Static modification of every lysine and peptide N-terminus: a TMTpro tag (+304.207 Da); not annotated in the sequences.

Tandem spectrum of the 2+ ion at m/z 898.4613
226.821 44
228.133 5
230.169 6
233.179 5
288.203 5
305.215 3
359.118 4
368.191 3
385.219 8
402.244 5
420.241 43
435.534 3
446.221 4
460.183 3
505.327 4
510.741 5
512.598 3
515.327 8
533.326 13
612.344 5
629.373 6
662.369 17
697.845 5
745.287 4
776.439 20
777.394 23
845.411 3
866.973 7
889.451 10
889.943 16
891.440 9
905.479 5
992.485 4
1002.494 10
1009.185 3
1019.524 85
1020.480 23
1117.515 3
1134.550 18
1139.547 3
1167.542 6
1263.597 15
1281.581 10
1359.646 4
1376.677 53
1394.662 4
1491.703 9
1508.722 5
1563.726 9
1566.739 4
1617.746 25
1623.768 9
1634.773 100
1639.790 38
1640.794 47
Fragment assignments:
288.203	y2 +IR
402.244	y3 +N
515.327	y4 +L
629.373	y5 +N
776.439	y6 +F
905.479	y7 +E
1019.524	y8 +N
1134.550	y9 +D
1263.597	y10 +E
1376.677	y11 +I
420.241	b1 +D
533.326	b2 +I
662.369	b3 +E
777.394	b4 +D
891.440	b5 +N
1020.480	b6 +E
1167.542	b7 +F
1281.581	b8 +N
1394.662	b9 +L
1508.722	b10 +N
385.219	y3-NH3
612.344	y5-NH3
1002.494	y8-NH3
1117.515	y9-NH3
1359.646	y11-NH3
1491.703	b10-NH3
505.327	a2
992.485	a6
1139.547	a7
889.451	precursor-H2O^2
889.943	precursor-NH3^2
228.133	int NL
359.118	int EDN
305.215	intact tag
Peptide matches: {"DIEDNEFNLNIR": "secure"}
Mods: only the fixed ones; Error: +0.4 ppm; Share of listed intensity explained: 58%; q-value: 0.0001; Protein: site-specific DNA-methyltransferase (adenine-specific) (hsdM, Q6MH61); Observed mass: 1794.908 Da

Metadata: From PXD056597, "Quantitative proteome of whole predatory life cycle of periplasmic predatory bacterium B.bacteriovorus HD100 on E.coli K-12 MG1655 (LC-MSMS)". The sample was taken from Bdellovibrio bacteriovorus HD100. Experimental condition: strain: HD100 and K-12 MG1655; material: cell pellet; genotype: wild type; medium: Ca/HEPES buffer. Protein cleavage by trypsin. The data come from Orbitrap Fusion Lumos.